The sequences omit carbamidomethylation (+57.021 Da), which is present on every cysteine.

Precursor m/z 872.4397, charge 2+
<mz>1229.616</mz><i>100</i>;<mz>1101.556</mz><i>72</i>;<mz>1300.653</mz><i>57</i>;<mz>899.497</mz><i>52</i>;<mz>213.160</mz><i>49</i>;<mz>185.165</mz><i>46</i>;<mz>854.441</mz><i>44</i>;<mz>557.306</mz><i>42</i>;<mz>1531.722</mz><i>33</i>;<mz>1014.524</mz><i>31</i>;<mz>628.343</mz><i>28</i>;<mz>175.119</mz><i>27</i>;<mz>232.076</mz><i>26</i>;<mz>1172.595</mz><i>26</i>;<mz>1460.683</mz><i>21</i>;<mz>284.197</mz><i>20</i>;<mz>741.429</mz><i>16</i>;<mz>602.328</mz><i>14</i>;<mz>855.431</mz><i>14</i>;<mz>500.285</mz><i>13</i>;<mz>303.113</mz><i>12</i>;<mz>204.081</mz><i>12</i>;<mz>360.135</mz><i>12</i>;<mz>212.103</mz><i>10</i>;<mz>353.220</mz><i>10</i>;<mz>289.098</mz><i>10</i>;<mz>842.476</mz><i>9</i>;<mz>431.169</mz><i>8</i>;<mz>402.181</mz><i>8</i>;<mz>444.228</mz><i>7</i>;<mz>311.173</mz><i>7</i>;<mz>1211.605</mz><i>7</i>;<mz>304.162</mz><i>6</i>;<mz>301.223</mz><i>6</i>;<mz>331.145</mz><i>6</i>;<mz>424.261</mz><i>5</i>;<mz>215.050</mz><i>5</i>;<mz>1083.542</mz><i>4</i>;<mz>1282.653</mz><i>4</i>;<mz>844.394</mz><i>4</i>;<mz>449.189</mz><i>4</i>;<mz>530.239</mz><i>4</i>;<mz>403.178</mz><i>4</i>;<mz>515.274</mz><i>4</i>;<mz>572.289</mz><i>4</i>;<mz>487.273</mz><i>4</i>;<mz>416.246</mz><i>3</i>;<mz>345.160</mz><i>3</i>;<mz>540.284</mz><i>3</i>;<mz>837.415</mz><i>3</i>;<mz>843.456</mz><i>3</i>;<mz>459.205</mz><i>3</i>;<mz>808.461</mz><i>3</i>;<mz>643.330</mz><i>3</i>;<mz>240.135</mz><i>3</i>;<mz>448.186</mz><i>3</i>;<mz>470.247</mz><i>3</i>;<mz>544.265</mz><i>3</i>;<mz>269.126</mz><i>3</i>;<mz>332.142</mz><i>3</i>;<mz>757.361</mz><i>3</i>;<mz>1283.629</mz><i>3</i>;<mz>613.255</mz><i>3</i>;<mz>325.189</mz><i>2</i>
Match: IVACAGASDGTLAGPVER
Assignment confidence: near certain, 99%
Modifications: only the fixed ones
Molecular formula: C72H122N22O26S
Precursor mass error: +1.6 ppm
Matched intensity: 81%
Bonds covered: 15 of 17
Neutral mass: 1742.865 Da
Stretches of unproven order: I1-V2, P15-V16
Peak identities:
<mz>1229.616</mz><i>100</i> y13;<mz>1101.556</mz><i>72</i> y11;<mz>1300.653</mz><i>57</i> y14;<mz>899.497</mz><i>52</i> y9;<mz>213.160</mz><i>49</i> b2;<mz>185.165</mz><i>46</i> a2;<mz>854.441</mz><i>44</i> ?;<mz>557.306</mz><i>42</i> y5;<mz>1531.722</mz><i>33</i> y16;<mz>1014.524</mz><i>31</i> y10;<mz>628.343</mz><i>28</i> y6;<mz>175.119</mz><i>27</i> y1;<mz>232.076</mz><i>26</i> AC internal;<mz>1172.595</mz><i>26</i> y12;<mz>1460.683</mz><i>21</i> y15;<mz>284.197</mz><i>20</i> b3;<mz>741.429</mz><i>16</i> y7;<mz>602.328</mz><i>14</i> ?;<mz>855.431</mz><i>14</i> ?;<mz>500.285</mz><i>13</i> y4;<mz>303.113</mz><i>12</i> ACA internal;<mz>204.081</mz><i>12</i> AC-CO internal;<mz>360.135</mz><i>12</i> ACAG internal;<mz>212.103</mz><i>10</i> ?;<mz>353.220</mz><i>10</i> ?;<mz>289.098</mz><i>10</i> CAG internal;<mz>842.476</mz><i>9</i> y8;<mz>431.169</mz><i>8</i> ?;<mz>402.181</mz><i>8</i> VACA internal;<mz>444.228</mz><i>7</i> b4;<mz>311.173</mz><i>7</i> ?;<mz>1211.605</mz><i>7</i> y13-H2O;<mz>304.162</mz><i>6</i> y2;<mz>301.223</mz><i>6</i> ?;<mz>331.145</mz><i>6</i> VAC internal;<mz>424.261</mz><i>5</i> ?;<mz>215.050</mz><i>5</i> ?;<mz>1083.542</mz><i>4</i> y11-H2O;<mz>1282.653</mz><i>4</i> y14-H2O;<mz>844.394</mz><i>4</i> ?;<mz>449.189</mz><i>4</i> ?;<mz>530.239</mz><i>4</i> ?;<mz>403.178</mz><i>4</i> ?;<mz>515.274</mz><i>4</i> ?;<mz>572.289</mz><i>4</i> b6;<mz>487.273</mz><i>4</i> ?;<mz>416.246</mz><i>3</i> ?;<mz>345.160</mz><i>3</i> ?;<mz>540.284</mz><i>3</i> y5-NH3;<mz>837.415</mz><i>3</i> ?;<mz>843.456</mz><i>3</i> ?;<mz>459.205</mz><i>3</i> ?;<mz>808.461</mz><i>3</i> ?;<mz>643.330</mz><i>3</i> b7;<mz>240.135</mz><i>3</i> ?;<mz>448.186</mz><i>3</i> ?;<mz>470.247</mz><i>3</i> ?;<mz>544.265</mz><i>3</i> ?;<mz>269.126</mz><i>3</i> ?;<mz>332.142</mz><i>3</i> ?;<mz>757.361</mz><i>3</i> y16-H2O++;<mz>1283.629</mz><i>3</i> y14-NH3;<mz>613.255</mz><i>3</i> ?;<mz>325.189</mz><i>2</i> AGPV internal

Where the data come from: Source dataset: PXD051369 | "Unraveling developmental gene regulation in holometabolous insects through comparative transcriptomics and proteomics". The sample derives from Bombyx mori. Conditions of this sample: material: whole animal; time: pupa, day 3 post-pupation; stage: pupa. Protease used: trypsin. Fragmentation: HCD; instrument: Orbitrap Exploris 480.